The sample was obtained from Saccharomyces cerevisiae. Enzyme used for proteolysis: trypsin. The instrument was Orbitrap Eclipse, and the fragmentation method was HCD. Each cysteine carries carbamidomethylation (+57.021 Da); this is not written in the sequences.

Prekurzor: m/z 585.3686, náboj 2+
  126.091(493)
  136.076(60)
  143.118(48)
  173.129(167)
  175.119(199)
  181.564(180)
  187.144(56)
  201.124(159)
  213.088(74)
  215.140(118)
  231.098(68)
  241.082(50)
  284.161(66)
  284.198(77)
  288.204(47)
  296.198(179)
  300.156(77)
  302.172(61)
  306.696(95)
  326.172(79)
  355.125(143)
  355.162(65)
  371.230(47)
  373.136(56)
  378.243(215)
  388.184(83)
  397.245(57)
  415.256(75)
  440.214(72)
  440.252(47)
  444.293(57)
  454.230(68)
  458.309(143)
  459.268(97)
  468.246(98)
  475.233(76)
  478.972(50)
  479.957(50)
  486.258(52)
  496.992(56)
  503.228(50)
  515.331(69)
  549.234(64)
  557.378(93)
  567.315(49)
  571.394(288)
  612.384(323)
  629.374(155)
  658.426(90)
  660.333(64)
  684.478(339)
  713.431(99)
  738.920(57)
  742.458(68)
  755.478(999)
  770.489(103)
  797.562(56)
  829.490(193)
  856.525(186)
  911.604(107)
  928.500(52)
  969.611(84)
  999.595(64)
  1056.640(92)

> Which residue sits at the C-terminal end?
It is arginine (R).

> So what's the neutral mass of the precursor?
By the relation M = (m/z − 1.00728) × 2, M is 1168.723 Da.

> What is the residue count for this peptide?
10 residues.

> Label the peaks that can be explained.
175.119,y(1)
458.309,y(3)
571.394,y(4)
658.426,y(5)
755.478,y(6)
378.243,y(6)(2+)
856.525,y(7)
969.611,y(8)
1056.640,y(9)
201.124,b(2)
415.256,b(4)
296.198,b(3)-18
397.245,b(4)-18
173.129,a(2)
284.161,int SLT-18
302.172,int SLT
126.091,imm(K(ac)-17)
143.118,imm(K(ac))

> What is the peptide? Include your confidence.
{"LSLTPSILK[Acetyl]R": "99%"}

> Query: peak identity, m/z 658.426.
The peak at m/z 658.426 is y(5): the last 5 residues (SILKR), charge 1+.

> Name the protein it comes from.
Cullin-3 (CUL3, P53202), residues 710 to 719.

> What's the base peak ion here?
mz=755.478; ion=y(6); description=the last 6 residues (PSILKR), charge 1+